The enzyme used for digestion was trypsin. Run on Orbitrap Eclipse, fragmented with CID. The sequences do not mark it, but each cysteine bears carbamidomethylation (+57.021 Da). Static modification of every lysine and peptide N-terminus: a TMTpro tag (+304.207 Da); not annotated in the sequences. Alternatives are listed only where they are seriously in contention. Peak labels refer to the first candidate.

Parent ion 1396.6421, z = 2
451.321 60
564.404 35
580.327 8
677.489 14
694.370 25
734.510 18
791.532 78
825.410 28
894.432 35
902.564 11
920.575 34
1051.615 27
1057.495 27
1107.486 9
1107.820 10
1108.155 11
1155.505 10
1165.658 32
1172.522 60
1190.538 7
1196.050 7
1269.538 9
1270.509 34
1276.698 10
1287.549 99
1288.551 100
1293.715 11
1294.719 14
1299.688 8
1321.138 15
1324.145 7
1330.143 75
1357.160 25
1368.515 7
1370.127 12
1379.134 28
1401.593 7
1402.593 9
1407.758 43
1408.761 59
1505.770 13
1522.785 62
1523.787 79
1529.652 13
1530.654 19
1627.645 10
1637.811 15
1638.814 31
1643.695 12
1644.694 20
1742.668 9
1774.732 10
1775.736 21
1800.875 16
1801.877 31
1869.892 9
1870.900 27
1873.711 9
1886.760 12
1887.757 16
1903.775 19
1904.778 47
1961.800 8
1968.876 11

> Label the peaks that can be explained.
451.321 → y1+ +K
564.404 → y2+ +L
677.489 → y3+ +L
734.510 → y4+ +G
791.532 → y5+ +G
920.575 → y6+ +E
1051.615 → y7+ +M
1165.658 → y8+ +N
1293.715 → y9+ +Q
1407.758 → y10+ +N
1522.785 → y11+ +D
1637.811 → y12+ +D
1800.875 → y13+ +Y
580.327 → b3+ +SST
694.370 → b4+ +N
825.410 → b5+ +M
1270.509 → b8+ +S(+79.97)YD
902.564 → y6-H2O+
1276.698 → y9-NH3+
1505.770 → y11-NH3+
1869.892 → y14-H3PO4+
894.432 → b6-H3PO4+
1057.495 → b7-H3PO4+
1172.522 → b8-H3PO4+
1287.549 → b9-H3PO4+
1401.593 → b10-H3PO4+
1529.652 → b11-H3PO4+
1643.695 → b12-H3PO4+
1774.732 → b13-H3PO4+
1903.775 → b14-H3PO4+
1288.551 → b9-H3PO4+ iso1
1294.719 → y9+ iso1
1402.593 → b10-H3PO4+ iso1
1408.761 → y10+ iso1
1523.787 → y11+ iso1
1530.654 → b11-H3PO4+ iso1
1644.694 → b12-H3PO4+ iso1
1775.736 → b13-H3PO4+ iso1
1801.877 → y13+ iso1

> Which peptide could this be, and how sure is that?
- SSTNMS(+79.97)YDDNQNMEGGLLK 0.99